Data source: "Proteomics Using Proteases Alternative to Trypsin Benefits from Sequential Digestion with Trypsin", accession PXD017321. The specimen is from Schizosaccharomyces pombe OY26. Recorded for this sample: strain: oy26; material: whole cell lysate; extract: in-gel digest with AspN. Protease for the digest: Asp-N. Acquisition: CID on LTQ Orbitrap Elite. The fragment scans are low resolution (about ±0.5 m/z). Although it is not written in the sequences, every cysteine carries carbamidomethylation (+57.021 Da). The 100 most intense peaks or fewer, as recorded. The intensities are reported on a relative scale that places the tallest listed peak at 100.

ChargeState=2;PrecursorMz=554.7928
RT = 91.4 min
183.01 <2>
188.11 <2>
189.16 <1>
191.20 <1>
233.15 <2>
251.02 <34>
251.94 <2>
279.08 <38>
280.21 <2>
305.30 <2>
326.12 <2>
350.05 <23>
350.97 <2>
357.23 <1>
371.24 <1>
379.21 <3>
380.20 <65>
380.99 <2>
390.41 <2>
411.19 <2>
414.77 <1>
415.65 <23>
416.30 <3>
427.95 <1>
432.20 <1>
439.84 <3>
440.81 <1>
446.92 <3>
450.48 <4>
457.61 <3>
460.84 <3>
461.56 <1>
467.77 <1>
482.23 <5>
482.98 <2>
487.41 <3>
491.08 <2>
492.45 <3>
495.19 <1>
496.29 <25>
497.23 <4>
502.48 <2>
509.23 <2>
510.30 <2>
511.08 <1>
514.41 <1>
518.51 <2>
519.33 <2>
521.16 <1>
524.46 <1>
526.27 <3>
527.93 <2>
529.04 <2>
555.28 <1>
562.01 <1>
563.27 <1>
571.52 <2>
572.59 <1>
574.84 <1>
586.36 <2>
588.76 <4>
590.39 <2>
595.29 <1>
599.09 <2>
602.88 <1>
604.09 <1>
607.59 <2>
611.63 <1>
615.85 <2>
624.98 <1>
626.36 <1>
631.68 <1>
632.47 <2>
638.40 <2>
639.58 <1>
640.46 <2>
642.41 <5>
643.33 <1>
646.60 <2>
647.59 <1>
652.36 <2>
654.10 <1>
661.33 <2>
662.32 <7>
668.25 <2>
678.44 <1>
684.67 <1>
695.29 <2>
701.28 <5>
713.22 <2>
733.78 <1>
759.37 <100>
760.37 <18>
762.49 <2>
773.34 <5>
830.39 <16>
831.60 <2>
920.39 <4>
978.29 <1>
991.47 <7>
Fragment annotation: 662.32 y6, 759.37 y7, 380.20 y7^2, 830.39 y8, 415.65 y8^2, 279.08 b2, 350.05 b3, 773.34 b7, 920.39 b8, 991.47 b9, 496.29 b9^2, 251.02 a2, 350.97 b3 isotope, 760.37 y7 isotope
Candidates, best first: {"DYAPLGRFAV": "99%"}
PTMs: none
Chemical formula: C52H77N13O14
Calculated mass: 1107.5713 Da
Error: -0.2 ppm
Matched intensity: 69%
Cleavages seen: 6 of 9
Termini: one end was not made by the enzyme
Order not fixed by the main ion series: D1-Y2, L5-R7